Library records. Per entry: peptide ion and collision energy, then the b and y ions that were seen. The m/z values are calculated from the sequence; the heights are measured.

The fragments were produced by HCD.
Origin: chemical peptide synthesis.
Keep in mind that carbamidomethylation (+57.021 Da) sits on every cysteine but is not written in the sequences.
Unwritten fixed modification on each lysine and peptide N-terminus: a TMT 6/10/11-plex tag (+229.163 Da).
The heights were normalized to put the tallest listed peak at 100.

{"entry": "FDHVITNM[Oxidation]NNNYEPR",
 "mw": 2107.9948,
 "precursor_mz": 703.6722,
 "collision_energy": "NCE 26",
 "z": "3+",
 "mz": [364.700, 272.172, 629.324, 315.166, 421.242, 728.393, 841.477, 906.406, 602.305, 471.766, 528.787, 1268.532, 401.214, 492.266, 792.363, 564.278, 634.770, 678.321, 919.422, 659.327, 1167.485, 584.246, 1053.442, 691.312, 716.348, 773.370, 854.901, 527.225, 942.525, 175.119, 1056.568, 1381.616, 740.846],
 "intensity": [100, 72, 69, 61, 42, 40, 22, 22, 20, 18, 15, 15, 14, 14, 13, 12, 12, 12, 12, 9, 9, 8, 8, 7, 7, 7, 7, 6, 6, 4, 4, 3, 1],
 "label": ["b4²⁺", "y2", "b3", "b3²⁺", "b5²⁺", "b4", "b5", "y7", "b8²⁺", "b6²⁺", "b7²⁺", "y10", "y3", "b2", "y6", "y4", "y10²⁺", "y5", "b13²⁺", "b9²⁺", "y9", "y9²⁺", "y8", "y11²⁺", "b10²⁺", "b11²⁺", "b12²⁺", "y8²⁺", "b6", "y1", "b7", "y11", "y12²⁺"]}

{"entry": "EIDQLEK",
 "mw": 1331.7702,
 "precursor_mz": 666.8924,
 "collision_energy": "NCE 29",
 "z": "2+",
 "mz": [587.324, 746.461, 376.276, 861.488, 359.213, 974.572, 957.509, 472.297, 715.382, 505.318, 828.466, 618.402],
 "intensity": [100, 82, 41, 32, 28, 28, 27, 19, 19, 17, 16, 12],
 "label": ["b3", "y4", "y1", "y5", "b1", "y6", "b6", "b2", "b4", "y2", "b5", "y3"]}

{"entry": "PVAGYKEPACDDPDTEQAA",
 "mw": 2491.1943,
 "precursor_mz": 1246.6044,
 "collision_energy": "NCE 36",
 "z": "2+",
 "mz": [881.448, 823.934, 987.488, 426.291, 497.328, 1203.714, 686.405, 1074.671, 1102.533, 554.350, 717.413, 731.321, 766.421, 1038.011, 1166.562, 1646.861, 1761.888],
 "intensity": [100, 41, 27, 23, 18, 17, 9, 9, 9, 8, 8, 5, 5, 5, 5, 3, 3],
 "label": ["b12²⁺", "b11²⁺", "b14²⁺", "b2", "b3", "b7", "b9²⁺", "b6", "b16²⁺", "b4", "b5", "y7", "b10²⁺", "b15²⁺", "b17²⁺", "b11", "b12"]}

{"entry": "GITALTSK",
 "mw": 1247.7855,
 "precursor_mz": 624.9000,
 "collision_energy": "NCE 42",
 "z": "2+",
 "mz": [287.192, 572.361, 501.323, 400.276, 564.355, 463.308, 376.276, 685.445, 677.440, 849.524, 748.477, 786.492, 873.524, 962.608],
 "intensity": [100, 78, 63, 61, 44, 42, 40, 34, 22, 17, 15, 13, 3, 3],
 "label": ["b1", "b4", "b3", "b2", "y3", "y2", "y1", "b5", "y4", "y6", "y5", "b6", "b7", "y7"]}

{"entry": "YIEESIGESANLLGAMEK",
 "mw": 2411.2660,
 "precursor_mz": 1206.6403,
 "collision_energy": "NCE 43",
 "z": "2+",
 "mz": [393.234, 764.417, 635.360, 851.435, 376.276, 506.318, 636.359, 505.318, 964.519, 877.501, 1150.583, 707.396, 1021.540, 1422.695, 990.586, 1237.615, 1104.628, 1308.652, 1262.698, 1448.762],
 "intensity": [100, 76, 46, 45, 43, 41, 30, 22, 13, 12, 11, 10, 10, 6, 5, 5, 4, 3, 2, 1],
 "label": ["b1", "y5", "b3", "b5", "y1", "b2", "y3", "y2", "b6", "y6", "b8", "y4", "b7", "b11", "y7", "b9", "y8", "b10", "y10", "y12"]}

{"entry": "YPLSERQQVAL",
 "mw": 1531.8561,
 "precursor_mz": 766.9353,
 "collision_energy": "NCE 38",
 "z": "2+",
 "mz": [393.234, 1140.637, 603.370, 616.335, 819.445, 488.277, 665.869, 690.402, 701.388, 714.426, 930.500, 1043.584, 132.102, 203.139, 552.306, 490.286, 843.468, 522.296, 975.546, 570.822],
 "intensity": [100, 92, 18, 17, 15, 13, 13, 13, 12, 12, 9, 6, 5, 5, 5, 4, 4, 2, 2, 1],
 "label": ["b1", "y10", "b3", "b8²⁺", "b5", "b6²⁺", "b9²⁺", "b4", "b10²⁺", "y6", "y8", "y9", "y1", "y2", "b7²⁺", "b2", "y7", "y9²⁺", "b6", "y10²⁺"]}

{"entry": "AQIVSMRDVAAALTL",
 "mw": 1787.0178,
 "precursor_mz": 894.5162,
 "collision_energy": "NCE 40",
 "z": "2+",
 "mz": [429.266, 301.207, 686.384, 641.418, 565.813, 542.350, 721.903, 650.866, 233.150, 728.450, 859.491, 615.347, 778.445, 1147.614, 1246.682, 132.102, 1359.766, 508.300, 1487.825, 828.969, 1130.619, 1300.724, 1371.762],
 "intensity": [100, 92, 84, 81, 68, 62, 61, 49, 42, 39, 20, 15, 14, 14, 14, 12, 12, 9, 8, 7, 7, 7, 7],
 "label": ["b2", "b1", "b11²⁺", "b4", "b8²⁺", "b3", "b12²⁺", "b10²⁺", "y2", "b5", "b6", "b9²⁺", "b13²⁺", "y11", "y12", "y1", "y13", "b7²⁺", "y14", "b14²⁺", "b8", "b10", "b11"]}

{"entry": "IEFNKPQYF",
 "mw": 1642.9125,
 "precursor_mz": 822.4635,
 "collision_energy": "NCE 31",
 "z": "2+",
 "mz": [658.392, 545.837, 739.924, 472.297, 1301.673, 343.254, 1090.666, 1172.630, 733.408, 554.261, 619.365, 911.519, 1025.562, 594.363, 329.150, 166.086, 1315.777],
 "intensity": [100, 85, 79, 51, 51, 34, 34, 34, 32, 24, 24, 21, 21, 8, 3, 2, 2],
 "label": ["b7²⁺", "b5²⁺", "b8²⁺", "b2", "y8", "b1", "b5", "y7", "b4", "y4", "b3", "y5", "y6", "b6²⁺", "y2", "y1", "b7"]}

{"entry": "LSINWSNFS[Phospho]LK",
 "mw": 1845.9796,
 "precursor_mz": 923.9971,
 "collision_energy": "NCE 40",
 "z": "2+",
 "mz": [430.286, 376.276, 343.254, 657.413, 543.370, 489.360, 843.493, 1044.568, 930.525],
 "intensity": [100, 95, 79, 72, 43, 40, 28, 17, 15],
 "label": ["b2", "y1", "b1", "b4", "b3", "y2", "b5", "b7", "b6"]}

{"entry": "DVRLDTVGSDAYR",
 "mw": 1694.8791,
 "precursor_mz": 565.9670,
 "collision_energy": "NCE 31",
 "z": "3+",
 "mz": [414.742, 644.341, 676.352, 345.197, 409.219, 868.416, 679.859, 668.300, 175.119, 300.687, 761.391, 767.368, 465.266, 514.801, 444.266, 586.827, 611.278, 983.443, 357.229, 524.246, 543.311, 1096.527, 338.182],
 "intensity": [100, 76, 75, 52, 44, 26, 23, 22, 19, 10, 8, 7, 6, 5, 3, 3, 3, 3, 2, 2, 2, 2, 1],
 "label": ["b5²⁺", "b10²⁺", "y12²⁺", "b1", "y3", "y8", "b11²⁺", "y6", "y1", "b3²⁺", "b12²⁺", "y7", "b6²⁺", "b7²⁺", "b2", "b9²⁺", "y5", "y9", "b4²⁺", "y4", "b8²⁺", "y10", "y2"]}

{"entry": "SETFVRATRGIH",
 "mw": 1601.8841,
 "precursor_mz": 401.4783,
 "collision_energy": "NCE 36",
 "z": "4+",
 "mz": [156.077, 446.245, 426.577, 445.584, 547.292, 317.202, 579.331, 528.807, 643.852, 455.272, 654.368, 386.556, 694.361, 793.429, 483.279, 327.688, 326.182, 583.331, 352.874, 475.269, 561.311, 269.161, 303.851, 405.738, 482.283, 639.362, 667.873, 241.645, 292.169],
 "intensity": [100, 85, 53, 43, 41, 40, 25, 20, 14, 13, 12, 11, 10, 10, 8, 6, 5, 5, 4, 4, 4, 3, 3, 3, 2, 2, 2, 1, 1],
 "label": ["y1", "b2", "b9³⁺", "b10³⁺", "b3", "b1", "y10²⁺", "y9²⁺", "y11²⁺", "y8²⁺", "y6", "y10³⁺", "b4", "b5", "b11³⁺", "y6²⁺", "y3", "y5", "y9³⁺", "b6²⁺", "b8²⁺", "y2", "y8³⁺", "y7²⁺", "y4", "b9²⁺", "b10²⁺", "y4²⁺", "y5²⁺"]}

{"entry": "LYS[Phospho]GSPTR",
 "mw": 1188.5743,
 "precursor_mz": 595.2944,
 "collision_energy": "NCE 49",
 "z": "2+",
 "mz": [175.119, 343.254, 259.140, 373.219, 506.318, 517.273, 460.251, 276.167],
 "intensity": [100, 70, 33, 27, 19, 12, 6, 5],
 "label": ["y1", "b1", "y5²⁺", "y3", "b2", "y5", "y4", "y2"]}